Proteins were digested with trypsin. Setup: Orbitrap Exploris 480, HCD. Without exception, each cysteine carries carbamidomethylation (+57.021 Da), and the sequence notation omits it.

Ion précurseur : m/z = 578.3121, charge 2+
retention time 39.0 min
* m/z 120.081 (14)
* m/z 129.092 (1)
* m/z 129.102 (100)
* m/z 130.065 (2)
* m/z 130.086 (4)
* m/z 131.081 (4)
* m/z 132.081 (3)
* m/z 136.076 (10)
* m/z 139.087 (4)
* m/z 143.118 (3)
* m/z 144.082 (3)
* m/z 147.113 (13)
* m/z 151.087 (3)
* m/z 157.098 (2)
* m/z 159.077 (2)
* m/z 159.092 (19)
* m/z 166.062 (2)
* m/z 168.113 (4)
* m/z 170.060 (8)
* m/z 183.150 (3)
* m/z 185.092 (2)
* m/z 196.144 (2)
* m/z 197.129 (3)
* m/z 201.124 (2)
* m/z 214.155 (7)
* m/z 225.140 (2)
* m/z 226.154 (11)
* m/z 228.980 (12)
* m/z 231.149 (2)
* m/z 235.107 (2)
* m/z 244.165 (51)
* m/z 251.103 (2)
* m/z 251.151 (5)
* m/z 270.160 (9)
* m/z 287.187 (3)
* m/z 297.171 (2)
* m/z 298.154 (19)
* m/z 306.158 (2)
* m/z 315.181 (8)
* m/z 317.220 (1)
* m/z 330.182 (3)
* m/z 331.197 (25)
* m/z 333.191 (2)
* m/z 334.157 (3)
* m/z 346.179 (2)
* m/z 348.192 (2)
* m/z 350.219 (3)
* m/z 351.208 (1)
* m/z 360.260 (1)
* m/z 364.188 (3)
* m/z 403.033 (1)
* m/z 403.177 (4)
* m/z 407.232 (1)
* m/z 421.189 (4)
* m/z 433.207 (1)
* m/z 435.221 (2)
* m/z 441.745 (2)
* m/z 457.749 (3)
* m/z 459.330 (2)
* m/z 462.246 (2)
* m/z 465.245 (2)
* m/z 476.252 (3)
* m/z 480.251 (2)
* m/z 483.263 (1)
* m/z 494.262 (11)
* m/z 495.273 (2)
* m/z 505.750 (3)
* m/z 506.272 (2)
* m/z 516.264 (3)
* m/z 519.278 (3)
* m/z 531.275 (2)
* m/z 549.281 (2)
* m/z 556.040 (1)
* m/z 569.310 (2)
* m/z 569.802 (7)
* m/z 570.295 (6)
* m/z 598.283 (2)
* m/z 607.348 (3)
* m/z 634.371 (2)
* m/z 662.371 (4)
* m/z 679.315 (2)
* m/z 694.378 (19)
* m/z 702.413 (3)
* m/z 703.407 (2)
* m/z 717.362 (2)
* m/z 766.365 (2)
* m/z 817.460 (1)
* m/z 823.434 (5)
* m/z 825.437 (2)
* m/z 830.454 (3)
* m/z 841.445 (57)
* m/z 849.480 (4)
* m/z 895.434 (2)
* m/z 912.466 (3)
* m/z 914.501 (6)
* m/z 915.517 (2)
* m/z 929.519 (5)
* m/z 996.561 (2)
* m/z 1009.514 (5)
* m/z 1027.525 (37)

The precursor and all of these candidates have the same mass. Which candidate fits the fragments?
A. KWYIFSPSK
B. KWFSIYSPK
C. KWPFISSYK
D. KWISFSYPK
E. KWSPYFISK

Answer: B
Matches among the b and y ions: 7 for A, 15 for B, 5 for C, 10 for D and 5 for E.

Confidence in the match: confident, 99%
Explained peaks: imm(F) at 120.081; y1-H2O at 129.102; y1-NH3 at 130.086; imm(Y) at 136.076; y1 at 147.113; SP-CO internal at 157.098; imm(W) at 159.092; SP internal at 185.092; SI internal at 201.124; y2-H2O at 226.154; FS internal at 235.107; y2 at 244.165; YS internal at 251.103; a2 at 287.187; b2-H2O at 297.171; b2-NH3 at 298.154; WF-CO internal at 306.158; b2 at 315.181; FSI-H2O internal at 330.182; y3 at 331.197; WF internal at 334.157; SIY-H2O internal at 346.179; FSI internal at 348.192; SIY internal at 364.188; WFS-H2O internal at 403.177; WFS internal at 421.189; b3 at 462.246; y4-H2O at 476.252; y4 at 494.262; y8-NH3²⁺ at 505.750; b4-H2O at 531.275; b4 at 549.281; prec-H2O²⁺ at 569.310; prec-NH3²⁺ at 569.802; y5 at 607.348; a5 at 634.371; b5 at 662.371; y6 at 694.378; y7-H2O at 823.434; b6 at 825.437; y7 at 841.445; b7-NH3 at 895.434; b7 at 912.466; b8 at 1009.514; y8 at 1027.525